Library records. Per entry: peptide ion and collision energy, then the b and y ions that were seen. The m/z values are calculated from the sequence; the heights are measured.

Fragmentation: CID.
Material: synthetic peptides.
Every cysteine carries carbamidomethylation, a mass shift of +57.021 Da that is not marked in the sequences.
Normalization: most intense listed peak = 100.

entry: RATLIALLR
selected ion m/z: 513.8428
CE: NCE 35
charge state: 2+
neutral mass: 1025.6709
idx	m/z	rel. int. [%]	Annotation
1	175.119	67	y1
2	228.146	7	b2
3	288.203	10	y2
4	313.703	9	b6++
5	329.193	4	b3
6	370.245	4	b7++
7	400.274	9	y7++
8	401.287	13	y3
9	426.787	5	b8++
10	435.792	2	y8++
11	442.277	11	b4
12	472.324	21	y4
13	555.361	28	b5
14	585.408	23	y5
15	626.398	65	b6
16	698.492	16	y6
17	739.482	100	b7
18	799.540	37	y7
19	852.567	94	b8
20	870.577	60	y8

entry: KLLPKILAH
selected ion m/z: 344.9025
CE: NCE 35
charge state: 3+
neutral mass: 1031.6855
idx	m/z	rel. int. [%]	Annotation
1	156.077	5	y1
2	227.114	14	y2
3	339.719	100	y6++
4	355.270	1	b3
5	396.261	3	y7++
6	439.315	2	b8++
7	453.282	14	y4
8	580.418	2	b5

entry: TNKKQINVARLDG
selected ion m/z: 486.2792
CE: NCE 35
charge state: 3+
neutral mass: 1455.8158
idx	m/z	rel. int. [%]	Annotation
1	172.600	1	b3++
2	191.066	2	y2
3	216.098	11	b2
4	230.629	2	y4++
5	300.677	3	b5++
6	304.150	1	y3
7	315.682	4	y6++
8	344.193	3	b3
9	357.219	16	b6++
10	372.704	4	y7++
11	414.240	12	b7++
12	429.246	19	y8++
13	460.251	20	y4
14	463.775	16	b8++
15	472.288	26	b4
16	493.275	1	y9++
17	499.293	5	b9++
18	531.289	100	y5
19	557.322	30	y10++
20	577.344	5	b10++
21	600.346	10	b5
22	621.370	61	y11++
23	630.357	63	y6
24	633.886	2	b11++
25	678.391	16	y12++
26	691.399	5	b12++
27	713.430	10	b6
28	744.400	39	y7
29	827.473	2	b7
30	857.484	6	y8
31	985.543	5	y9

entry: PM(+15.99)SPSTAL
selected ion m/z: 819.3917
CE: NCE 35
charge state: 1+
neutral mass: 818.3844
idx	m/z	rel. int. [%]	Annotation
1	245.095	6	b2
2	304.187	5	y3
3	332.127	24	b3
4	391.219	3	y4
5	429.180	6	b4
6	488.271	100	y5
7	516.212	16	b5
8	575.304	91	y6
9	617.260	15	b6
10	688.297	91	b7
11	722.339	3	y7

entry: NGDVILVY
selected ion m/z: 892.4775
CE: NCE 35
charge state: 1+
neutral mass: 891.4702
idx	m/z	rel. int. [%]	Annotation
1	287.099	2	b3
2	386.167	5	b4
3	499.251	12	b5
4	507.318	3	y4
5	612.335	28	b6
6	711.404	100	b7

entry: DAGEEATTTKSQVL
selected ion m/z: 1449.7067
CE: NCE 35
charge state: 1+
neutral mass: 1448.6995
idx	m/z	rel. int. [%]	Annotation
1	502.178	2	b5
2	573.215	3	b6
3	574.356	10	y5
4	674.263	9	b7
5	675.404	14	y6
6	775.310	7	b8
7	776.451	11	y7
8	876.358	14	b9
9	877.499	10	y8
10	948.536	11	y9
11	1004.453	8	b10
12	1077.579	8	y10
13	1091.485	30	b11
14	1206.621	2	y11
15	1219.544	50	b12
16	1263.643	14	y12
17	1318.612	100	b13
18	1334.680	48	y13

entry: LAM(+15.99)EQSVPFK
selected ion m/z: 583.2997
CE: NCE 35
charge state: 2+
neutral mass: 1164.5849
idx	m/z	rel. int. [%]	Annotation
1	185.128	1	b2
2	289.171	3	y5++
3	294.181	3	y2
4	332.164	3	b3
5	353.200	1	y6++
6	391.234	100	y3
7	417.721	1	y7++
8	461.206	5	b4
9	490.302	14	y4
10	491.239	41	y8++
11	526.758	9	y9++
12	577.334	8	y5
13	589.265	2	b5
14	676.297	7	b6
15	705.393	8	y6
16	775.365	37	b7
17	834.436	20	y7
18	872.418	1	b8
19	981.471	11	y8
20	1019.487	4	b9
21	1052.508	2	y9

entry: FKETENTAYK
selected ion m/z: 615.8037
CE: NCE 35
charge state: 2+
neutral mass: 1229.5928
idx	m/z	rel. int. [%]	Annotation
1	276.171	35	b2
2	310.176	30	y2
3	381.213	9	y3
4	405.213	13	b3
5	478.222	9	y8++
6	482.261	30	y4
7	506.261	39	b4
8	542.269	39	y9++
9	542.751	48	b9++
10	596.304	52	y5
11	635.304	22	b5
12	725.346	100	y6
13	749.346	30	b6
14	826.394	13	y7
15	921.431	30	b8
16	955.437	35	y8
17	1083.532	13	y9
18	1084.495	35	b9

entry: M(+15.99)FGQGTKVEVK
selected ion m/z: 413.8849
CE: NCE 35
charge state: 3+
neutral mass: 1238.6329
idx	m/z	rel. int. [%]	Annotation
1	246.181	44	y2
2	295.111	8	b2
3	301.697	8	y5++
4	380.732	20	y7++
5	444.761	8	y8++
6	473.272	100	y9++
7	474.292	12	y4
8	497.737	32	b9++
9	546.806	44	y10++

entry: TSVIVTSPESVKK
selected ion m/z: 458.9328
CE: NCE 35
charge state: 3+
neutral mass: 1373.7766
idx	m/z	rel. int. [%]	Annotation
1	189.087	9	b2
2	288.155	3	b3
3	344.205	3	y6++
4	387.721	3	y7++
5	401.239	3	b4
6	438.245	77	y8++
7	487.779	14	y9++
8	544.322	34	y10++
9	593.856	100	y11++
10	637.372	11	y12++
11	687.404	2	y6